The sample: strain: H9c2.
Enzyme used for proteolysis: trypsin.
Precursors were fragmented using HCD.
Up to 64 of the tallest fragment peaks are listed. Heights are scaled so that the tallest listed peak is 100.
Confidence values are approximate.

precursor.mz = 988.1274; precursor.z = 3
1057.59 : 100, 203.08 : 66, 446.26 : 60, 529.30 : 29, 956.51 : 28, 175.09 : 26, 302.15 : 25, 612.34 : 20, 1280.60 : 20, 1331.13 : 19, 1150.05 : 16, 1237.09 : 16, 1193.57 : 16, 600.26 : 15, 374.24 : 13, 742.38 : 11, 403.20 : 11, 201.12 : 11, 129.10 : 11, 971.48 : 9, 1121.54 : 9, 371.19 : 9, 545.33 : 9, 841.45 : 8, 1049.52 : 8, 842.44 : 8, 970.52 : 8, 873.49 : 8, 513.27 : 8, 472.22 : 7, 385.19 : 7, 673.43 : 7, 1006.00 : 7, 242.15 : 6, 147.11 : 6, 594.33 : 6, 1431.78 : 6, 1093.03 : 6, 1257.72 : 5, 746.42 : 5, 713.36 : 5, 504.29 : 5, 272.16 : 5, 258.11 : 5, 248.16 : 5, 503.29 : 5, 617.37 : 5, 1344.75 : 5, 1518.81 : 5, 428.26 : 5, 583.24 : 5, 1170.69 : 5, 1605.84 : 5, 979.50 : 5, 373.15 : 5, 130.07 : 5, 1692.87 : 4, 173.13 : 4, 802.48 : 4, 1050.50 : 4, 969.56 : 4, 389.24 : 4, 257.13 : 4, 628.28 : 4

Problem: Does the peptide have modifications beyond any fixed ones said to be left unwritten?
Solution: Modifications to report: none.

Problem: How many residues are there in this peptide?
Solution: The peptide is 32 residues long.

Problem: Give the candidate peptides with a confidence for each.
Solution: MAVTSSSGGSSGSSSSSSSSSIPSAEKVPTTK (secure)

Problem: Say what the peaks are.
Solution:
1057.59: y10
203.08: b2
446.26: y4
529.30: y10++
175.09: a2
302.15: b3
612.34: int PSAEKV
1280.60: y28++
1331.13: y29++
1150.05: y25++
1237.09: y27++
1193.57: y26++
403.20: b4
201.12: int VT
129.10: y1-H2O
1121.54: y24++
545.33: y5
1049.52: y22++
873.49: y8
513.27: int PSAEK
472.22: b5-H2O
385.19: b4-H2O
673.43: y6
1006.00: y21++
147.11: y1
1431.78: y14
1093.03: y23++
1257.72: y12
272.16: int AVT
248.16: y2
1344.75: y13
1518.81: y15
428.26: y4-H2O
1170.69: y11
1605.84: y16
1692.87: y17
173.13: int VT-CO
802.48: y7

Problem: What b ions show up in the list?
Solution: b2, b3 and b4.